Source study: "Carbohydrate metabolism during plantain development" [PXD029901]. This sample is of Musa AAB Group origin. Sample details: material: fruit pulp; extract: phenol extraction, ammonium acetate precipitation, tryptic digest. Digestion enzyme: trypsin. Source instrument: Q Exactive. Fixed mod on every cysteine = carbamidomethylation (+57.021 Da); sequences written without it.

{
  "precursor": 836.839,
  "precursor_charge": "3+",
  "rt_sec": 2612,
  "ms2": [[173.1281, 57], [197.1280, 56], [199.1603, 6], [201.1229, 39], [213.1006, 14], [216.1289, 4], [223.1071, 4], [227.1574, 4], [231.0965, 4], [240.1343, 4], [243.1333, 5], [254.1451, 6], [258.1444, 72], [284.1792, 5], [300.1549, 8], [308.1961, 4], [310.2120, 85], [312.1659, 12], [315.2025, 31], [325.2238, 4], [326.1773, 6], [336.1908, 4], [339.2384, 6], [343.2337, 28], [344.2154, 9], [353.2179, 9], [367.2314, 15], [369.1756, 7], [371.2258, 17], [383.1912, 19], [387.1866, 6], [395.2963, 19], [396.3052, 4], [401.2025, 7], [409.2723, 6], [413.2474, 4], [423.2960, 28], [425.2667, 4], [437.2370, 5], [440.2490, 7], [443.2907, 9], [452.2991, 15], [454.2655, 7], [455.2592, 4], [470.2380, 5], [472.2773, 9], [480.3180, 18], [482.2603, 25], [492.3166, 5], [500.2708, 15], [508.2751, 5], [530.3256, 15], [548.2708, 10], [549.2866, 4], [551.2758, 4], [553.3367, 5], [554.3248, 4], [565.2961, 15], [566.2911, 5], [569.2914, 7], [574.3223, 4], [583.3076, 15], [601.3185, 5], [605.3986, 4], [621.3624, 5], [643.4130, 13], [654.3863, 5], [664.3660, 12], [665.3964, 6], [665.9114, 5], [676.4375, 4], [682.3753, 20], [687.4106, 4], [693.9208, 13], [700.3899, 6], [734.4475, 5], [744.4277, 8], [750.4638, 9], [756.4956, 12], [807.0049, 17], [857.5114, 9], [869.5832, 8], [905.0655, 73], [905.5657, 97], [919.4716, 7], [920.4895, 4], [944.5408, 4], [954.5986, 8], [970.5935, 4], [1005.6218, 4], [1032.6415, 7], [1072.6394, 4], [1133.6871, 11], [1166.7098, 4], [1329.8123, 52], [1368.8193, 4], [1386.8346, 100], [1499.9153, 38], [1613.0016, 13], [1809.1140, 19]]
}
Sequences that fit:
1) SLGIETVPVLIGPVTYLLLSKPAK | 0.99
Elemental formula: C119H202N26O32
Intensity explained: 75%
Cleavages seen: 17 of 23
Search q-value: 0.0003
Protein match: 5-methyltetrahydropteroyltriglutamate--homocysteine S-methyltransferase (GSMUA_53200.1, A0A804JR12)
Measured neutral mass: 2507.495 Da
Order not shown by the fragments: S1-L2, P8-V9, P13-V14, S20-K21, P22-K24
Peak identities: 173.13: a2; 197.13: internal VP; 201.12: b2; 231.10: internal ET; 240.13: b3-H2O; 243.13: internal IE; 258.14: b3; 300.15: internal GIE; 310.21: internal PVL; 315.20: y3; 343.23: a4; 353.22: b4-H2O; 367.23: internal IGPV; 371.23: b4; 401.20: internal GIET; 423.30: internal PVLI; 472.28: a5; 480.32: internal PVLIG; 482.26: b5-H2O; 500.27: b5; 530.33: y5; 574.32: internal PVTYL; 583.31: b6-H2O; 601.32: b6; 643.41: y6; 682.38: b7-H2O; 687.41: internal PVTYLL; 693.92: y13 2+; 700.39: b7; 750.46: y14 2+; 756.50: y7; 807.00: y15 2+; 869.58: y8; 905.07: y17 2+; 905.57: y17 2+ isotope; 954.60: y18 2+; 1032.64: y9; 1133.69: y10; 1329.81: y12; 1368.82: y13-H2O; 1386.83: y13; 1499.92: y14; 1613.00: y15; 1809.11: y17